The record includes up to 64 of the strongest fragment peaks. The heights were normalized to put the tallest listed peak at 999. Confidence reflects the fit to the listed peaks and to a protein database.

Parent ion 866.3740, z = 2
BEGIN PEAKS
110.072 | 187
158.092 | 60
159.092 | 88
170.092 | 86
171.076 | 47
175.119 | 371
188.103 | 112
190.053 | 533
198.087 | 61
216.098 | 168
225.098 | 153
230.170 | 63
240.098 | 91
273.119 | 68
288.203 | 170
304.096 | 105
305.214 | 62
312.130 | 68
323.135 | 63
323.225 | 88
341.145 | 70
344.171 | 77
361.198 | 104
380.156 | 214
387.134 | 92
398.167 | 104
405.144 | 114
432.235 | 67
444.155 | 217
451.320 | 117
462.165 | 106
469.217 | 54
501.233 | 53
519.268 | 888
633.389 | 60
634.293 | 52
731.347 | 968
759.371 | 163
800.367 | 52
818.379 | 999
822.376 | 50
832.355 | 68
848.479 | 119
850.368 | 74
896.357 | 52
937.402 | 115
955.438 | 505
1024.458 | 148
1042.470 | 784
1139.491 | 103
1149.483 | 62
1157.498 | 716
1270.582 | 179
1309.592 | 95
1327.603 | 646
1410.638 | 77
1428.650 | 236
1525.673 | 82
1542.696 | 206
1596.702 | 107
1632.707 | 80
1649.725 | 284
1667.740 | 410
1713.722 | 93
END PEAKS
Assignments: 175.119 (y1 +R), 361.198 (y2 +W), 432.235 (y3 +A), 519.268 (y4 +S), 634.293 (y5 +D), 731.347 (y6 +P), 818.379 (y7 +S), 955.438 (y8 +H), 1042.470 (y9 +S), 1157.498 (y10 +D), 1270.582 (y11 +L), 1327.603 (y12 +G), 1428.650 (y13 +T), 1542.696 (y14 +N), 190.053 (b1 +(ac)-M(ox)), 304.096 (b2 +N), 405.144 (b3 +T), 462.165 (b4 +G), 158.092 (y1-NH3), 344.171 (y2-NH3), 800.367 (y7-H2O), 469.217 (y8-H2O++), 1024.458 (y9-H2O), 1139.491 (y10-H2O), 1309.592 (y12-H2O), 1410.638 (y13-H2O), 1525.673 (y14-NH3), 240.098 (b2-CH4SO), 341.145 (b3-CH4SO), 387.134 (b3-H2O), 398.167 (b4-CH4SO), 444.155 (b4-H2O), 850.368 (b8-CH4SO), 896.357 (b8-H2O), 937.402 (b9-CH4SO), 1149.483 (b11-CH4SO), 188.103 (internal-NT-CO), 198.087 (internal-NT-H2O), 216.098 (internal-NT), 225.098 (internal-SH), 273.119 (internal-NTG), 312.130 (internal-SHS), 110.072 (imm(H)), 159.092 (imm(W))
Interpretation: (ac)-M(ox)NTGLDSHSPDSAWR
Match confidence: 99%
Runners-up: n/a
Modified residues: acetylation on the N-terminus and oxidation on M1 | Chemical formula: C71H106N22O27S | Taxon: Python bivittatus | Observed mass: 1730.733 Da

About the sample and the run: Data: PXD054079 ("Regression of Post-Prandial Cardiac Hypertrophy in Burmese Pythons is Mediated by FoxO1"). Taxonomy: Python bivittatus. Sample details: material: heart ventricle tissue; mixed: pooled feeding timepoints (TMT multiplex). Protease used: trypsin. What were the spectra measured on? Q Exactive HF-X. Note that fragments of known charge are reported as if singly charged.